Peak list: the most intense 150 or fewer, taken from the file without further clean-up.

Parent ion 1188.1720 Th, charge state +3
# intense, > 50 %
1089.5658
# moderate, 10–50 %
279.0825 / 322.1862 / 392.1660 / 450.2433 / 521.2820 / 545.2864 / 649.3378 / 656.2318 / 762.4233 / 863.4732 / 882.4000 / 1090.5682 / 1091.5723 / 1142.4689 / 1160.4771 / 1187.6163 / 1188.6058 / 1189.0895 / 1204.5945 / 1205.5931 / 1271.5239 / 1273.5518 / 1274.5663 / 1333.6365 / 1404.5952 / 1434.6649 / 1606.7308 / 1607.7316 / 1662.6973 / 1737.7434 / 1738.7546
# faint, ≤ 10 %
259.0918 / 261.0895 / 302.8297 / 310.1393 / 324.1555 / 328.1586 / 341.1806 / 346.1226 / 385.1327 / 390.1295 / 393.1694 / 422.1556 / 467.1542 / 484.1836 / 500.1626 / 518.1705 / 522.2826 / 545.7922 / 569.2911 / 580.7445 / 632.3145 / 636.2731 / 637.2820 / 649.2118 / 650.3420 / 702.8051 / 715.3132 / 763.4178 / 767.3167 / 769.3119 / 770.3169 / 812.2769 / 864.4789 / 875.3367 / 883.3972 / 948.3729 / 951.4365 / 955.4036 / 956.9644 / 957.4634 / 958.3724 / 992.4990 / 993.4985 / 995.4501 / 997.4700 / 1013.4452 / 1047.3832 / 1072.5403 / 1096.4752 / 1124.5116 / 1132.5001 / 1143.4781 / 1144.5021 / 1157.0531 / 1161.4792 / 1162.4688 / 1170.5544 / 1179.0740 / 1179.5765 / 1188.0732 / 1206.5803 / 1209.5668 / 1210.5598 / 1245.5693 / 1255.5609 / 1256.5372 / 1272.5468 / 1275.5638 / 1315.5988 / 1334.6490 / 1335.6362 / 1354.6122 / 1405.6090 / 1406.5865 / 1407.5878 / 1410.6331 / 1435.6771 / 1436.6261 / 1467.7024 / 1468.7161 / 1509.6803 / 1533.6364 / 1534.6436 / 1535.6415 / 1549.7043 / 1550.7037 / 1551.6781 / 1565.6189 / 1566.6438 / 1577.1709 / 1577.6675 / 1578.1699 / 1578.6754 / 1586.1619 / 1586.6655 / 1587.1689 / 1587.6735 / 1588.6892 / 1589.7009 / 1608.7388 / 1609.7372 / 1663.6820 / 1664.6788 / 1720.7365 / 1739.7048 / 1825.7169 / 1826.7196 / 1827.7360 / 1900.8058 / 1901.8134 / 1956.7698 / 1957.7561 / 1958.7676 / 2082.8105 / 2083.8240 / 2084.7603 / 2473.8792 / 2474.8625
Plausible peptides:
1. M[+15.9949]MLPPEC[+57.0215]GDLLMEEYMGDTEDPETLQAQFR, probability 60%
2. MM[+15.9949]LPPEC[+57.0215]GDLLMEEYMGDTEDPETLQAQFR, probability 30%
These differ only in where the modification sits.
Protein match: Pyrethroid hydrolase Ces2e (Ces2e, Q8BK48) | Location: 379-408 | Organism: Mus musculus
Interpreted peaks under the best match: 322.19 y(2) | 450.24 y(3) | 521.28 y(4) | 649.34 y(5) | 762.42 y(6) | 863.47 y(7) | 992.50 y(8) | 1089.57 y(9) | 545.29 y(9)++ | 1204.59 y(10) | 1333.64 y(11) | 1434.66 y(12) | 1549.70 y(13) | 1606.73 y(14) | 1737.74 y(15) | 1900.81 y(16) | 1586.16 y(27)++ | 279.08 b(2) | 392.17 b(3) | 715.31 b(6) | 875.34 b(7) | 1047.38 b(9) | 1160.48 b(10) | 1273.55 b(11) | 1404.60 b(12) | 1533.64 b(13) | 1662.70 b(14) | 1825.72 b(15) | 1956.77 b(16) | 632.31 y(5)-NH3 | 1072.54 y(9)-NH3 | 1315.60 y(11)-H2O | 1588.69 y(14)-H2O | 1720.74 y(15)-NH3 | 1577.17 y(27)-H2O++ | 1096.48 b(10)-CH4SO | 1142.47 b(10)-H2O | 1255.56 b(11)-H2O | 259.09 internal EE | 261.09 internal ME | 324.16 internal PPE | 328.16 internal QAQ | 346.12 internal DTE | 390.13 internal MEE | 422.16 internal EEY | 467.15 internal YMGD | 484.18 internal PPEC[+57.0215] | 569.29 internal PETLQ | 656.23 internal PPEC[+57.0215]GD | 393.17 b(3) isotope | 522.28 y(4) isotope | 545.79 y(9)++ isotope | 650.34 y(5) isotope | 864.48 y(7) isotope | 993.50 y(8) isotope | 1090.57 y(9) isotope | 1091.57 y(9) 2nd isotope | 1143.48 b(10)-H2O isotope | 1161.48 b(10) isotope | 1205.59 y(10) isotope | 1274.57 b(11) isotope | 1275.56 b(11) 2nd isotope | 1334.65 y(11) isotope | 1405.61 b(12) isotope | 1435.68 y(12) isotope | 1534.64 b(13) isotope | 1535.64 b(13) 2nd isotope | 1550.70 y(13) isotope | 1577.67 y(27)-H2O++ isotope | 1578.17 y(27)-H2O++ 2nd isotope | 1578.68 y(27)-H2O++ 3rd isotope | 1586.67 y(27)++ isotope | 1587.17 y(27)++ 2nd isotope | 1587.67 y(27)++ 3rd isotope | 1589.70 y(14)-H2O isotope | 1607.73 y(14) isotope | 1608.74 y(14) 2nd isotope | 1609.74 y(14) 3rd isotope | 1738.75 y(15) isotope | 1826.72 b(15) isotope | 1827.74 b(15) 2nd isotope | 1901.81 y(16) isotope

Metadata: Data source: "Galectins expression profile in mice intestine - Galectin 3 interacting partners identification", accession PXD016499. Taxon: Mus musculus. Experimental condition: strain: C57BL/6; material: jejunum enterocytes. Protease for the digest: trypsin. Fragmentation used: HCD.